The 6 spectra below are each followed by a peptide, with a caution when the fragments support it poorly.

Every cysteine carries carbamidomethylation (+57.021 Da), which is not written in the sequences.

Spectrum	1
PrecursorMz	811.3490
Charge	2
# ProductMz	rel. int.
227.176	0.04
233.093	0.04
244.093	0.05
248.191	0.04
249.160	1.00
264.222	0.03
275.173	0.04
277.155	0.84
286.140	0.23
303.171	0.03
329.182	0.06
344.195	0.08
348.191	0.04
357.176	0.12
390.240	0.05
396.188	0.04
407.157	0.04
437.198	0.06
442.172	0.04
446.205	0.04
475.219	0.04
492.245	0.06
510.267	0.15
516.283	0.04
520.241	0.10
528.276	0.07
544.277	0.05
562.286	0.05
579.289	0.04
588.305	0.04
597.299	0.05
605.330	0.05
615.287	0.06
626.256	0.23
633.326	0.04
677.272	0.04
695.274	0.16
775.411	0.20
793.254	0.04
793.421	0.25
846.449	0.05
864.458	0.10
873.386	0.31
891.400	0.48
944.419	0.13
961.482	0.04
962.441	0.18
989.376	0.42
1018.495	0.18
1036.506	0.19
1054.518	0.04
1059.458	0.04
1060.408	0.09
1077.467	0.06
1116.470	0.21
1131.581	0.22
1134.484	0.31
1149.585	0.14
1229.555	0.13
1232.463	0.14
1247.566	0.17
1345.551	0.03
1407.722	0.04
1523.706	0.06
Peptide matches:
  YLLGDAPVS(+79.97)PSS(+79.97)QK	probable, 95%
Ions assigned: int(LL) = 227.176, int(GDA) = 244.093, a2 = 249.160, y2 = 275.173, b2 = 277.155, int(LGD) = 286.140, y3-H3PO4 = 344.195, int(LGDA) = 357.176, b3 = 390.240, y3 = 442.172, y8-H3PO4++ = 446.205, y5-H3PO4 = 528.276, b5-H2O = 544.277, b5 = 562.286, a6 = 605.330, y5 = 626.256, b6 = 633.326, y6-H3PO4 = 695.274, y6 = 793.254, y8-H3PO4 = 891.400, y9-H3PO4 = 962.441, y8 = 989.376, y9 = 1060.408, y10-H3PO4 = 1077.467, y11-H3PO4 = 1134.484, y11 = 1232.463, y12-H3PO4 = 1247.566, y12 = 1345.551

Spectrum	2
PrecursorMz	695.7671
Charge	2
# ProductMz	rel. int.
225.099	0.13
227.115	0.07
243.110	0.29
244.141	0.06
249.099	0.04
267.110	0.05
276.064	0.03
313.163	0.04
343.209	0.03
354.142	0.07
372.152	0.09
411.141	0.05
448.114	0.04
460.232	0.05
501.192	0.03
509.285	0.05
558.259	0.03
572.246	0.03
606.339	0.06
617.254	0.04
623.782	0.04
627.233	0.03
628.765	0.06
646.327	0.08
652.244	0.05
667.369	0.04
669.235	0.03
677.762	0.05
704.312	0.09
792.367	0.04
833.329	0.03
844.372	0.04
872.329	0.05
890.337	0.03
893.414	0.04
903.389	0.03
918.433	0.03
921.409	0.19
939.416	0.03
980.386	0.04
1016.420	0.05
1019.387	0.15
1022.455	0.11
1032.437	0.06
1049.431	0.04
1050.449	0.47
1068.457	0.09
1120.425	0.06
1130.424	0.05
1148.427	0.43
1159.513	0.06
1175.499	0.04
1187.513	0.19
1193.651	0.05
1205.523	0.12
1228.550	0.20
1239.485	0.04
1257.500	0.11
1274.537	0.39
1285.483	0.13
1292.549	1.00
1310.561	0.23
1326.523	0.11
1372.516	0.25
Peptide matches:
  SRS(+79.97)FSSSAEEHS	secure, 98%
Ions assigned: y2-H2O = 225.099, b2-NH3 = 227.115, y2 = 243.110, b2 = 244.141, int(EH-H2O) = 249.099, int(EH) = 267.110, b3-H3PO4 = 313.163, y3-H2O = 354.142, y3 = 372.152, b3 = 411.141, b4-H3PO4 = 460.232, y4 = 501.192, b5-H2O = 627.233, y11++ = 652.244, b8-H3PO4 = 792.367, y8 = 833.329, b8-H2O = 872.329, b8 = 890.337, b9-H3PO4 = 921.409, y9 = 980.386, b9 = 1019.387, y10-H3PO4 = 1049.431, b10-H3PO4 = 1050.449, a10 = 1120.425, b10-H2O = 1130.424, b10 = 1148.427, b11-H3PO4 = 1187.513, y11-H3PO4 = 1205.523, b11 = 1285.483

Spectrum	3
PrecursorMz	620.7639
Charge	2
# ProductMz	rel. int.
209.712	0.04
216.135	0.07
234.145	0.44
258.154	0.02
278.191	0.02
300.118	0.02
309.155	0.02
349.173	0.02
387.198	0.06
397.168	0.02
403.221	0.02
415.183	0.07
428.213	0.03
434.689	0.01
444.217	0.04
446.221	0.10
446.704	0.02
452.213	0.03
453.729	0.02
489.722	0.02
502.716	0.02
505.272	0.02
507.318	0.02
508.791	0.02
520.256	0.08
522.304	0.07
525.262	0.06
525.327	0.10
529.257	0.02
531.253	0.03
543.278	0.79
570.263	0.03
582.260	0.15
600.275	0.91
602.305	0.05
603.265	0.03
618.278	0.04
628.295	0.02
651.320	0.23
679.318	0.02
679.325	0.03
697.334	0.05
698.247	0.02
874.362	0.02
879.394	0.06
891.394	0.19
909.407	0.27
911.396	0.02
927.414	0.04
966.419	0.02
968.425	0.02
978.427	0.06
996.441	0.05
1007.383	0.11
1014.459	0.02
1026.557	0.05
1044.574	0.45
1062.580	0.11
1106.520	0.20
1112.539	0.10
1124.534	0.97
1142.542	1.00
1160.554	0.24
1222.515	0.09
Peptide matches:
  RTEGSS(+79.97)PPDSK	secure, 98%
Ions assigned: y2-H2O = 216.135, y2 = 234.145, b2 = 258.154, int(PDS) = 300.118, y3 = 349.173, b3 = 387.198, int(PPDS) = 397.168, y4-H2O = 428.213, b4 = 444.217, y4 = 446.221, y5-H2O = 525.262, b5 = 531.253, y5 = 543.278, b6-H3PO4 = 600.275, b7-H3PO4 = 697.334, b6 = 698.247, b9-H3PO4 = 909.407, b10-H3PO4 = 996.441, b9 = 1007.383

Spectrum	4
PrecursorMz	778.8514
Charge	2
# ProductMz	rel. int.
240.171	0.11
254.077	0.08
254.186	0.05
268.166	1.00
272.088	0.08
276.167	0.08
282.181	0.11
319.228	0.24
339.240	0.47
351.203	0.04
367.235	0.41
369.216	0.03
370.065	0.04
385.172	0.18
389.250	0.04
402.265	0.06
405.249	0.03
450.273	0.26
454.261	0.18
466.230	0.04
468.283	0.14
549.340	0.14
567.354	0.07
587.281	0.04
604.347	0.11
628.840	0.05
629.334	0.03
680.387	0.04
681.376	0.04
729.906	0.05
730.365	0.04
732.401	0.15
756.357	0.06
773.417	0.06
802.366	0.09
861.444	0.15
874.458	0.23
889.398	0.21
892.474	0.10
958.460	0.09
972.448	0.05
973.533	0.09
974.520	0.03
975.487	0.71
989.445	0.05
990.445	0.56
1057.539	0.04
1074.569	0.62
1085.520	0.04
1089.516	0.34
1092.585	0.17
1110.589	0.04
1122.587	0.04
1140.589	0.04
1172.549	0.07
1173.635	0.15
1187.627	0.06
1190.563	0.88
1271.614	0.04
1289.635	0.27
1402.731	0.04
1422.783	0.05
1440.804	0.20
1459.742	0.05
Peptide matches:
  DSS(+79.97)LVNEQSQITR	favoured, 70%
  DS(+79.97)SLVNEQSQITR	outside chance, 30%
Ions assigned, taking the likeliest candidate: b3-H3PO4 = 272.088, y2 = 276.167, b3 = 370.065, b4-H3PO4 = 385.172, y3 = 389.250, y5 = 604.347, y11-H3PO4++ = 628.840, y6 = 732.401, y7 = 861.444, y8-NH3 = 958.460, y8 = 975.487, y9-NH3 = 1057.539

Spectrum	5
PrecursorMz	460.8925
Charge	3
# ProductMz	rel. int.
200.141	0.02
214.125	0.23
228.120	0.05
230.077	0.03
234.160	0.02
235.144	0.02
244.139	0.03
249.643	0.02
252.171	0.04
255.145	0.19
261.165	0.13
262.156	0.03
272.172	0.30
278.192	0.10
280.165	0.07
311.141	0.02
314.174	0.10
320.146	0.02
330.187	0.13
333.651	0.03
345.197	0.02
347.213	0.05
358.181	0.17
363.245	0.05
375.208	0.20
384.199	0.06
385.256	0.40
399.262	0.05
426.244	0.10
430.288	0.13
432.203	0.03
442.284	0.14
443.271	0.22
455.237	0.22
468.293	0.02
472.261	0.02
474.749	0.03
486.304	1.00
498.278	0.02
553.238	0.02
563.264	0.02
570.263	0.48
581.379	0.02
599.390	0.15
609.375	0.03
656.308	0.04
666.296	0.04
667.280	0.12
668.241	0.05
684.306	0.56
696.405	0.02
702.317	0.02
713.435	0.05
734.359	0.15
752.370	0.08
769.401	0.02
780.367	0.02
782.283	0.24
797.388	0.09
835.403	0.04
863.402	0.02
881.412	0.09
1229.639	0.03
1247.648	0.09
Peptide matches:
  RSAS(+79.97)ADNLTLPR	probable, 95%
  RS(+79.97)ASADNLTLPR	outside chance, 5%
Ions assigned, taking the likeliest candidate: b5-H3PO4++ = 228.120, int(DN) = 230.077, y4-NH3++ = 235.144, b2 = 244.139, y2-NH3 = 255.145, y2 = 272.172, b4-H3PO4 = 384.199, y3 = 385.256, b5-H3PO4 = 455.237, y4-H2O = 468.293, y4 = 486.304, b6-H3PO4 = 570.263, y5-H2O = 581.379, y5 = 599.390, b6 = 668.241, b7-H3PO4 = 684.306, y6-NH3 = 696.405, y6 = 713.435, b7 = 782.283, b8-H3PO4 = 797.388

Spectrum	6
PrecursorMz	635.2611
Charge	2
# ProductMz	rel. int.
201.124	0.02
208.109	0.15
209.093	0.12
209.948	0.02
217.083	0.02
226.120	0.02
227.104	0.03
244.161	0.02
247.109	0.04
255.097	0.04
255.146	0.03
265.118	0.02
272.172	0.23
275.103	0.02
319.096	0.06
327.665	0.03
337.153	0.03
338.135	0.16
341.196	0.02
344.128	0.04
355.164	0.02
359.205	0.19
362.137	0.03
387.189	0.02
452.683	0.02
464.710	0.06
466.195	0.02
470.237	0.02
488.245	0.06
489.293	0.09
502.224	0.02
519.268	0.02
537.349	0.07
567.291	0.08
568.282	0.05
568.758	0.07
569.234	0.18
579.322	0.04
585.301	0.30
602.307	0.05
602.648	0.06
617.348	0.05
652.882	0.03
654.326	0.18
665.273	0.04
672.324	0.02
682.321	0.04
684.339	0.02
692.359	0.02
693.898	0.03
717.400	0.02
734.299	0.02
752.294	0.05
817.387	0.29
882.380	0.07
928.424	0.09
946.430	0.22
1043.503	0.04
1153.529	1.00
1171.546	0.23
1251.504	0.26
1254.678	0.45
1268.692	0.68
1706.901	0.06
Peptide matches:
  QPEYS(+79.97)PESPR	secure, 99%
Ions assigned: b2-H2O = 208.109, b2-NH3 = 209.093, b2 = 226.120, y2-NH3 = 255.146, y2 = 272.172, y6-H3PO4++ = 327.665, b3-H2O = 337.153, b3-NH3 = 338.135, y3-H2O = 341.196, b3 = 355.164, y3 = 359.205, y4-H2O = 470.237, y4 = 488.245, y5-H2O = 567.291, y5-NH3 = 568.282, y5 = 585.301, y6-H3PO4 = 654.326, y6-H2O = 734.299, y6 = 752.294, y7-H3PO4 = 817.387, y8-H3PO4 = 946.430

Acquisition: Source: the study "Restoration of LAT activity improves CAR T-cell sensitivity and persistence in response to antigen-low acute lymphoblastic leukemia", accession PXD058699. The sample material stems from Homo sapiens. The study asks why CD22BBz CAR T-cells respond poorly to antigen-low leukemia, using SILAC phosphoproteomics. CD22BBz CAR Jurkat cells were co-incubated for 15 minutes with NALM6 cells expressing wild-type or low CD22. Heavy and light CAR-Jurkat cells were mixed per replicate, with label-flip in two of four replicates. Protease for the digest: trypsin. The mass spectrometer used for acquisition was Q Exactive HF-X. Fragments with a clear isotope pattern were recalculated as singly charged ions.